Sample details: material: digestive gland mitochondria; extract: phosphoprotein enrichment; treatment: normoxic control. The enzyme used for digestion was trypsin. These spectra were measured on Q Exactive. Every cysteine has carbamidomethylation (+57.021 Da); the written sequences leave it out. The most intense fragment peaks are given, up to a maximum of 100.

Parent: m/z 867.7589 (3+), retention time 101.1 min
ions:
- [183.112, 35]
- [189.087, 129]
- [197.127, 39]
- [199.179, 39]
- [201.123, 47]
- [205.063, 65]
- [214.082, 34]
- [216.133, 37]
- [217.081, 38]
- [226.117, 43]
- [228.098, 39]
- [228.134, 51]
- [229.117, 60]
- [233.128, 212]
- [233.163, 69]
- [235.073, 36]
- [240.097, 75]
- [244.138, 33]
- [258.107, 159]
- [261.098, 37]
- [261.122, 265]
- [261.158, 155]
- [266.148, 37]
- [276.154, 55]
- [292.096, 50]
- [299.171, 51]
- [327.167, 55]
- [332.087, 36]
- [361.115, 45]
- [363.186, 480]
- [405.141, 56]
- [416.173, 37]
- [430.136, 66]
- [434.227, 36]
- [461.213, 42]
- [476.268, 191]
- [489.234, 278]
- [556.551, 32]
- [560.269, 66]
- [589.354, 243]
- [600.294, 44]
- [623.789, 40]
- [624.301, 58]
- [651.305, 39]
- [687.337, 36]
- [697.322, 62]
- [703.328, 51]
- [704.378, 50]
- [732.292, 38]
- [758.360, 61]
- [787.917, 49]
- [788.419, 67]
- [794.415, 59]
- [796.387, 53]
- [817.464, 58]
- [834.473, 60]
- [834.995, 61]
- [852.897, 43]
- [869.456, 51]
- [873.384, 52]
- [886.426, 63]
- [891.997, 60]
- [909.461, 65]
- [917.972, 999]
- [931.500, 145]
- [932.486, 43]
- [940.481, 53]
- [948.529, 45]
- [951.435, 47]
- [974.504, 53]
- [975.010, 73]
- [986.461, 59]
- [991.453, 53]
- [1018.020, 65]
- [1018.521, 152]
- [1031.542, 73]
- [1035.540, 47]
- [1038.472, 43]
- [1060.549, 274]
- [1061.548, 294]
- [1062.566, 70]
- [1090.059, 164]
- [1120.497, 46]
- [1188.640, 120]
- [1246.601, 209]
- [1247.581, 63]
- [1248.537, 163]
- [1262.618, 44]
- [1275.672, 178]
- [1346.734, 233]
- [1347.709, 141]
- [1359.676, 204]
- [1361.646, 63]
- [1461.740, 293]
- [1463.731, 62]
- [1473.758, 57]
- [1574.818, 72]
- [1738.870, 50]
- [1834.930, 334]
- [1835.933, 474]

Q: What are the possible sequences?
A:
  TSSM[Oxidation]GSSIPYIDASKENLDIISEK, 0.99

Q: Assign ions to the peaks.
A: 276.154 -> y2, 363.186 -> y3, 476.268 -> y4, 589.354 -> y5, 704.378 -> y6, 817.464 -> y7, 931.500 -> y8, 1060.549 -> y9, 1188.640 -> y10, 1275.672 -> y11, 1461.740 -> y13, 1574.818 -> y14, 787.917 -> y14 2+, 869.456 -> y15 2+, 1834.930 -> y16, 917.972 -> y16 2+, 974.504 -> y17 2+, 1018.020 -> y18 2+, 1061.548 -> y19 2+, 1090.059 -> y20 2+, 189.087 -> b2, 909.461 -> y16-NH3 2+, 258.107 -> b3-H2O, 405.141 -> b4-H2O, 416.173 -> b5-CH4SO, 703.328 -> b8-CH4SO, 183.112 -> int(SI-H2O), 201.123 -> int(SI), 205.063 -> int(M[Oxidation]G), 216.133 -> int(SK), 217.081 -> int(SE), 228.134 -> int(NL), 229.117 -> int(ID), 233.128 -> int(PY-CO), 235.073 -> int(SM[Oxidation]), 261.122 -> int(PY), 292.096 -> int(SM[Oxidation]G), 489.234 -> int(PYID), 560.269 -> int(PYIDA), 788.419 -> y14 2+ isotope, 975.010 -> y17 2+ isotope, 1018.521 -> y18 2+ isotope, 1835.933 -> y16 isotope